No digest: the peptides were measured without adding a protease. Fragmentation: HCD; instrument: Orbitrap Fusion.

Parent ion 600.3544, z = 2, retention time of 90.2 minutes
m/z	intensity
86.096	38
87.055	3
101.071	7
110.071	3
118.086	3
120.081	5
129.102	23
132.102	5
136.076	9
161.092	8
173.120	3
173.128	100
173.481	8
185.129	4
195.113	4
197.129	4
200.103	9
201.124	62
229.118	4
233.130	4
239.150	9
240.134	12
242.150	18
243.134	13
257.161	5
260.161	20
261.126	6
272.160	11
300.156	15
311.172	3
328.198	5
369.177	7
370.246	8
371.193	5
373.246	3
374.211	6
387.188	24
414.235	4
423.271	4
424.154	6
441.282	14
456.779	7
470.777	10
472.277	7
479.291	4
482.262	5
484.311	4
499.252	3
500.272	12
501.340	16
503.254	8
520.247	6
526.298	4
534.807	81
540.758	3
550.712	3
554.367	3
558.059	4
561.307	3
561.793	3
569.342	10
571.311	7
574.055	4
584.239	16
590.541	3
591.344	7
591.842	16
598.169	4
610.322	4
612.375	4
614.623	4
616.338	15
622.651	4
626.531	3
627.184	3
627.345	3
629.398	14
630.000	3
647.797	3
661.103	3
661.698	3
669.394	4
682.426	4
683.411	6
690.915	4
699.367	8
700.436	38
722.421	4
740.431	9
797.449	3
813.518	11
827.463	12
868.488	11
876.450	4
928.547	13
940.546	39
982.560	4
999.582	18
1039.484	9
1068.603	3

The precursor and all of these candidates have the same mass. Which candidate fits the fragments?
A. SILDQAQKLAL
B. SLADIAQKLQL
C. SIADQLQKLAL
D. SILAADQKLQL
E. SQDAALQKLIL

SLADIAQKLQL, option B. How many b and y ions does each candidate match? 5 for A, 21 for B, 9 for C, 15 for D and 3 for E.

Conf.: 99%
Explained peaks: 86.096 = L/I immonium | 101.071 = Q immonium | 132.102 = y1 | 173.128 = a2 | 185.129 = internal LA | 200.103 = internal AQ | 201.124 = b2 | 229.118 = internal DI | 242.150 = y2-H2O | 243.134 = y2-NH3 | 257.161 = internal QK | 260.161 = y2 | 272.160 = b3 | 300.156 = internal LAD | 328.198 = internal AQK | 369.177 = b4-H2O | 370.246 = internal QKL | 371.193 = internal ADIA | 373.246 = y3 | 387.188 = b4 | 414.235 = b8++ | 441.282 = internal IAQK | 470.777 = b9++ | 472.277 = a5 | 482.262 = b5-H2O | 484.311 = y4-NH3 | 500.272 = b5 | 501.340 = y4 | 526.298 = b10-NH3++ | 534.807 = b10++ | 571.311 = b6 | 591.344 = p-H2O++ | 591.842 = p-NH3++ | 612.375 = y5-NH3 | 629.398 = y5 | 683.411 = y6-NH3 | 699.367 = b7 | 700.436 = y6 | 813.518 = y7 | 827.463 = b8 | 928.547 = y8 | 940.546 = b9 | 982.560 = y9-NH3 | 999.582 = y9 | 1068.603 = b10